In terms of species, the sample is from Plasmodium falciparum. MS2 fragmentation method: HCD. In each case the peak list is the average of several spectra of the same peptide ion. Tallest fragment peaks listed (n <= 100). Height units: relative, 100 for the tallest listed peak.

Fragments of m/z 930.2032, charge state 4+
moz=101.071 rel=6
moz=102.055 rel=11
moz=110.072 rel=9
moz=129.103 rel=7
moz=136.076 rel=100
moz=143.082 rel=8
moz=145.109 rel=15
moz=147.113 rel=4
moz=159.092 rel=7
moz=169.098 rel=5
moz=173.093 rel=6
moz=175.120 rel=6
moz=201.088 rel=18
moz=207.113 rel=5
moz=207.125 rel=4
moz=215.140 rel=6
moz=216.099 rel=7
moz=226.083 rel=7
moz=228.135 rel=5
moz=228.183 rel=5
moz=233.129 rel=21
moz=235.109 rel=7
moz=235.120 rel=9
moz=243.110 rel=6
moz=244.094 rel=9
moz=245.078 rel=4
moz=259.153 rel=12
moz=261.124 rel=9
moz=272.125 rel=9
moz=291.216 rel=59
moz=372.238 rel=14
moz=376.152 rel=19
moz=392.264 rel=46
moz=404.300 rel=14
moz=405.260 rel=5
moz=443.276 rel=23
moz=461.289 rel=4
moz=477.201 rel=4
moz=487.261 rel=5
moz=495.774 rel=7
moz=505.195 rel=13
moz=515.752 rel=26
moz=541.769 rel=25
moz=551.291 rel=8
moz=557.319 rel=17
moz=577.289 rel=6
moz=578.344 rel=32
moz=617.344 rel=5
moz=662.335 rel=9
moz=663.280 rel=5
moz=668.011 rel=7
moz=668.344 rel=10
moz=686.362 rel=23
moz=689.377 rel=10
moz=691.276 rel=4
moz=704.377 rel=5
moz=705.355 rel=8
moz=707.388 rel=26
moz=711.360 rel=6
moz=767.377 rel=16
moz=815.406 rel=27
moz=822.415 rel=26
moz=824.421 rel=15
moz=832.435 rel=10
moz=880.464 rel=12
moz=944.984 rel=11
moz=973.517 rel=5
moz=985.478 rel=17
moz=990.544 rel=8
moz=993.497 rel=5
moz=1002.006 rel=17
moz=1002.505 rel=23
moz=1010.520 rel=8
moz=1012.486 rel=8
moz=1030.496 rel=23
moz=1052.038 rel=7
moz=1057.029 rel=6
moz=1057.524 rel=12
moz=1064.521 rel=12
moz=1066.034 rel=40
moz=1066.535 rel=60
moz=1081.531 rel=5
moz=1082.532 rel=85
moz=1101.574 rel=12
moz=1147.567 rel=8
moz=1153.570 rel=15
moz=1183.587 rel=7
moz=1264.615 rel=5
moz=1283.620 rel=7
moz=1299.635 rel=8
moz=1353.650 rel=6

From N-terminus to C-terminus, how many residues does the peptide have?
Peptide length = 30 residues.

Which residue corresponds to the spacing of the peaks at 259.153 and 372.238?
Spacing 113.085 -> leucine or isoleucine (L/I), residue mass 113.084.

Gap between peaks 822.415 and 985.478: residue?
The observed gap, 163.063, agrees with the residue mass of tyrosine (Y), 163.063.

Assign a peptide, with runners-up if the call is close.
(+144.10)-NLANEENTPTAPHLIENQYAAEAPYDEWTK(+144.10)
Est. probability: 99%

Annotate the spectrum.
y1 = 291.216 | y2 = 392.264 | y3 = 578.344 | y4 = 707.388 | y5 = 822.415 | y6 = 985.478 | y7 = 1082.532 | y7^2 = 541.769 | y8 = 1153.570 | y8^2 = 577.289 | y10 = 1353.650 | b1 = 259.153 | b2 = 372.238 | b3 = 443.276 | b4 = 557.319 | b5 = 686.362 | b6 = 815.406 | b8 = 1030.496 | b11 = 1299.635 | b13^2 = 767.377 | b15^2 = 880.464 | b16^2 = 944.984 | b17^2 = 1002.006 | b18^2 = 1066.034 | b19^2 = 1147.567 | y4-H2O = 689.377 | y7-H2O = 1064.521 | b8-H2O = 1012.486 | b17-NH3^2 = 993.497 | b18-H2O^2 = 1057.029 | b18-NH3^2 = 1057.524 | a8 = 1002.505 | int AA = 143.082 | int AP = 169.098 | int TA = 173.093 | int AE = 201.088 | int YA-CO = 207.113 | int PH-CO = 207.125 | int NT = 216.099 | int NE-H2O = 226.083 | int PY-CO = 233.129 | int YA = 235.109 | int PH = 235.120 | int NQ = 243.110 | int NE = 244.094 | int DE = 245.078 | int PY = 261.124 | int AAE = 272.125 | int PYD = 376.152 | int PHLI = 461.289 | int PYDE = 505.195 | int PTAPHL = 617.344 | int PYDEW = 691.276 | int PHLIEN = 704.377 | imm. Q = 101.071 | imm. E = 102.055 | imm. H = 110.072 | imm. Y = 136.076 | imm. W = 159.092 | tag ion = 145.109 | b18^2 isotope = 1066.535

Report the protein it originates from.
Small ribosomal subunit protein uS2 (RPS2, Q8IJD4), residues 213 to 242.

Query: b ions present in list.
b1, b2, b3, b4, b5, b6, b8, b11, b13, b15, b16, b17, b18 and b19.

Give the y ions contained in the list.
y1, y2, y3, y4, y5, y6, y7, y8 and y10.

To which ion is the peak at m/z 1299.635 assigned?
What appears at m/z 1299.635 is b11, namely the first 11 residues (NLANEENTPTA), charge 1+.